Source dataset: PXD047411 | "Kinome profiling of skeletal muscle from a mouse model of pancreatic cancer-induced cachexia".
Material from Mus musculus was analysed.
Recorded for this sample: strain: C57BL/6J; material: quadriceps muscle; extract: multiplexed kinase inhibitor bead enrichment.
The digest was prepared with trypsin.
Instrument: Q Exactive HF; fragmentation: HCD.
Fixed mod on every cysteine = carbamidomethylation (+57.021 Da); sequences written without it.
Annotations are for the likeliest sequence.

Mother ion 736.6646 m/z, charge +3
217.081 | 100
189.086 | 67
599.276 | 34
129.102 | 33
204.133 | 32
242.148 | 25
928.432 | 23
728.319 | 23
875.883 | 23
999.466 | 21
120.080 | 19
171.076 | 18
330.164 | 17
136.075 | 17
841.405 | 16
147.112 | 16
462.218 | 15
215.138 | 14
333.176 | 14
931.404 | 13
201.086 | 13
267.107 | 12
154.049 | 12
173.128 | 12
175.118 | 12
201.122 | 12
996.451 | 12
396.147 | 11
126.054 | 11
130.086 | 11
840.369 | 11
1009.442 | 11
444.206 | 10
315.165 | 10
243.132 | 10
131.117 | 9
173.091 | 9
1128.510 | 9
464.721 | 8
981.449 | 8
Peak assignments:
- b2, 217.081
- a2, 189.086
- y5, 599.276
- y1-H2O, 129.102
- y2, 204.133
- internal LQ, 242.148
- y8, 928.432
- y6, 728.319
- y16 2+, 875.883
- y9, 999.466
- b3, 330.164
- y7, 841.405
- y1, 147.112
- y4, 462.218
- internal EL-CO, 215.138
- y3, 333.176
- y17-NH3 2+, 931.404
- internal AE, 201.086
- internal EH, 267.107
- internal SL-CO, 173.128
- internal SL, 201.122
- y18 2+, 996.451
- internal EHE, 396.147
- y1-NH3, 130.086
- y15 2+, 840.369
- b9, 1009.442
- y4-H2O, 444.206
- y3-H2O, 315.165
- internal EL, 243.132
- internal AE-CO, 173.091
- y10, 1128.510
- y8 2+, 464.721
- a9, 981.449
Best match: SELQASLEEAEASLEHEEGK + a sodium ion in place of a proton (+21.982 Da) (site open) (0.90)
Protein: Myosin-4 (Myh4, Q5SX39)
Location: 1542-1561
Observed mass: 2206.972 Da